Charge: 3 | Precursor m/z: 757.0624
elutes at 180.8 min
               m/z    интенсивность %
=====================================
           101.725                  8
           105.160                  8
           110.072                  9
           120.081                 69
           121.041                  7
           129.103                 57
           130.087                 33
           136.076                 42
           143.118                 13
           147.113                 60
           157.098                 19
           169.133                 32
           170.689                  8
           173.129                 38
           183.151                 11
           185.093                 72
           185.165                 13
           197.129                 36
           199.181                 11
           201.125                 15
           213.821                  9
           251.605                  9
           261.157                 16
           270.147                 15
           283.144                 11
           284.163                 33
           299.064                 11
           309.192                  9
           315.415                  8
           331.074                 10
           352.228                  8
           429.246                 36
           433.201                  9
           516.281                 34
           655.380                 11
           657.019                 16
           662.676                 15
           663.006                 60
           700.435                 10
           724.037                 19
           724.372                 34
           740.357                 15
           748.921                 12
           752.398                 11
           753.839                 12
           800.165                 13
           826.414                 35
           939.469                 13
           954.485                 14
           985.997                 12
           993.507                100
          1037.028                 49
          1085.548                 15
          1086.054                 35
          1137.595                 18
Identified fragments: y1 +K 147.11 | y2 +N 261.16 | y4 +PA 429.25 | y5 +S 516.28 | y7 +YF 826.41 | y10 +PTI 1137.60 | y17++ 993.51 | y17+++ 662.68 | y18++ +S 1037.03 | y19++ +P 1085.55 | y19+++ 724.04 | b2 +VP 197.13 | b3 +S 284.16 | y1-H2O 129.10 | y1-NH3 130.09 | a2 169.13 | PS-CO internal 157.10 | PS internal 185.09 | PAN internal 283.14 | imm(F) 120.08 | imm(Y) 136.08 | y19+++ isotope 724.37 | y19++ isotope 1086.05
Peptide call: VPSPYEVRGFPTIYFSPANK
ID confidence: 90%
Modified residues: none | Elemental formula: C108H157N25O29 | Share of listed intensity explained: 67% | Cleavages seen: 9 of 19 | Protein: Protein disulfide-isomerase A3 (PDIA3, P30101) | Residues: 441-460 | Taxon: Homo sapiens | Measured neutral mass: 2268.165 Da | Stretches of unproven order: P4-F10, P11-I13, Y14-F15, P17-A18

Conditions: The specimen is from Homo sapiens. Conditions of this sample: method: Q Exactive, LC-MS/MS. Ions fragmented via HCD.